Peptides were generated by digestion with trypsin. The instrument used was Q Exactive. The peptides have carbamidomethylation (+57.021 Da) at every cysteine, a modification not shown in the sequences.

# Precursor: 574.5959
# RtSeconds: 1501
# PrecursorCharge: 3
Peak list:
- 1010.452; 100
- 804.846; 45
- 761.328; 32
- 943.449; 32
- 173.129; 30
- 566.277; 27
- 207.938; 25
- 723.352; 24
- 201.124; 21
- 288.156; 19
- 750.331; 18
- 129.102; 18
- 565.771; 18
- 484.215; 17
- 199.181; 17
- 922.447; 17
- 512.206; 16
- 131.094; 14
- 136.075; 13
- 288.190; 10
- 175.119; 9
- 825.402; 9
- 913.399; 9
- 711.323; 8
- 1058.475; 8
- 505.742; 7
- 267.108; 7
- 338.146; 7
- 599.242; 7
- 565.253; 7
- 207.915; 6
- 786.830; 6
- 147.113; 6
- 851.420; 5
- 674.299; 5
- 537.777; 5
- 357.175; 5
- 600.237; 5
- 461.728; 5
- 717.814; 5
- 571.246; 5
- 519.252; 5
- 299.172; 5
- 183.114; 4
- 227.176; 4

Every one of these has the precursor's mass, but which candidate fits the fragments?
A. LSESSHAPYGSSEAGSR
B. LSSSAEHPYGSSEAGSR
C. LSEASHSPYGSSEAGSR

The answer is B.

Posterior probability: 0.99
Identified fragments:
- 136.075: Y immonium
- 173.129: a2
- 175.119: y1
- 183.114: b2-H2O
- 201.124: b2
- 267.108: int(EH)
- 288.156: b3
- 338.146: int(AEH)
- 357.175: b4-H2O
- 519.252: y5
- 565.253: y11-H2O++
- 674.299: y13++
- 717.814: y14++
- 750.331: y8
- 761.328: y15++
- 804.846: y16++
- 913.399: y9
- 1010.452: y10